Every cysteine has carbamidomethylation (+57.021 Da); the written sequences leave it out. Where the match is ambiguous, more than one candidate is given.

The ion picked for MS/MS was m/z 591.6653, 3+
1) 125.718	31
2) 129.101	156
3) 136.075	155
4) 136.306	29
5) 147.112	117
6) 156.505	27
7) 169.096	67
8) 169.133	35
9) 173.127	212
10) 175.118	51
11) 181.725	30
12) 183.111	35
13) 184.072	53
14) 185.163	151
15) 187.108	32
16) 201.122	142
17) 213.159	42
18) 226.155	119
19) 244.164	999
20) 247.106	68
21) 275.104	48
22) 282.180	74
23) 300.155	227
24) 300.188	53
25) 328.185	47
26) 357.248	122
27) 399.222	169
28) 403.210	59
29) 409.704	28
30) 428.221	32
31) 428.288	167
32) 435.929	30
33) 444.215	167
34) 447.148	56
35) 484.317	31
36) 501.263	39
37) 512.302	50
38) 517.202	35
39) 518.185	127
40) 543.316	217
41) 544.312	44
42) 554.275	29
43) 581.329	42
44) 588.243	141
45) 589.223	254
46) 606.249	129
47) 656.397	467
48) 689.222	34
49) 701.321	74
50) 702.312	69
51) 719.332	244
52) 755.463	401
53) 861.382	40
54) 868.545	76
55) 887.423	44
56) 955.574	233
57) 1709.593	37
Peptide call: QYGDAALVSLVLDALPK
Chance of being right: 0.99
Modified residues: none
Error: +1.2 ppm
Backbone bonds with an ion: 11 of 16
Protein: Band 7 domain-containing protein (TRIADDRAFT_28679, B3S497)
Neutral mass: 1771.974 Da
Order not shown by the fragments: Q1-A6
Peak labels:
129.101	y1-H2O
136.075	Imm-Y
147.112	y1
169.096	int(VS-H2O)
173.127	int(SL-CO)
183.111	int(SL-H2O)
185.163	int(LV-CO)
187.108	int(VS)
201.122	int(SL)
213.159	int(LV)
226.155	y2-H2O
244.164	y2
275.104	b2-NH3
282.180	int(ALP)
300.155	int(LDA)
300.188	int(LVS)
328.185	int(VLD)
357.248	y3
399.222	int(VLDA)
428.288	y4
447.148	b4-NH3
517.202	b5-H2O
518.185	b5-NH3
543.316	y5
588.243	b6-H2O
589.223	b6-NH3
606.249	b6
656.397	y6
701.321	b7-H2O
702.312	b7-NH3
719.332	b7
755.463	y7
868.545	y8
887.423	b9-H2O
955.574	y9

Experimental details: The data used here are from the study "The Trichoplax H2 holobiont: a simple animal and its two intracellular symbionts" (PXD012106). Material from Trichoplax sp. H2 was analysed. The sample: material: whole animals. Proteolytic enzyme: trypsin. Spectra were recorded on Q Exactive using HCD fragmentation.